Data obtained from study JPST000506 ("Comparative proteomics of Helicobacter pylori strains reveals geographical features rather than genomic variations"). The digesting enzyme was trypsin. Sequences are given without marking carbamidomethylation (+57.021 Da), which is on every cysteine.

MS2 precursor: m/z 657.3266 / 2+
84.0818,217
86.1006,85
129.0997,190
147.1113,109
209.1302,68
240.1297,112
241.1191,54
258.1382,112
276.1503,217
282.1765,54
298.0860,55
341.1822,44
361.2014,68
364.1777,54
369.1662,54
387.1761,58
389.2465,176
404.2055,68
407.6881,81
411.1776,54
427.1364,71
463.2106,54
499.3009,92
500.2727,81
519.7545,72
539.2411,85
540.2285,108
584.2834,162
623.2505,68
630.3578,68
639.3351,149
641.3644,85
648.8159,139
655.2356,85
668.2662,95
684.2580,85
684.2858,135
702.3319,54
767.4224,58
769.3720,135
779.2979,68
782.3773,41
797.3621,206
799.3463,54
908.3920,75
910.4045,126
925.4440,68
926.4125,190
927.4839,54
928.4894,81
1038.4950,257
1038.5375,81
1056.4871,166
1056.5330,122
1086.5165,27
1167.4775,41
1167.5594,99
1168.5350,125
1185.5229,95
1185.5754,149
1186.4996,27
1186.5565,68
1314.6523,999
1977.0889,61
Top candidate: KEECHLQLEK 99%
PTMs: only the fixed ones
Chemical formula: C55H92N16O19S
Calculated mass: 1312.6445 Da
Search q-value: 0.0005
Stretches of unproven order: C4-H5
Marked peaks: 1038.4950 [b8], 84.0818 [imm(K-17)], 276.1503 [y2], 797.3621 [b6], 389.2465 [y3], 584.2834 [b9^2], 1185.5754 [y9], 648.8159 [parent-17^2], 684.2858 [b5], 769.3720 [a6], 1168.5350 [y9-17], 1056.5330 [y8], 240.1297 [b2-18], 147.1113 [y1], 540.2285 [int ECHL], 1167.5594 [b9], 499.3009 [y4-18], 500.2727 [y4-17], 908.3920 [b7-17], 519.7545 [b8^2], 925.4440 [b7], 241.1191 [b2-17], 463.2106 [b7^2], 927.4839 [y7]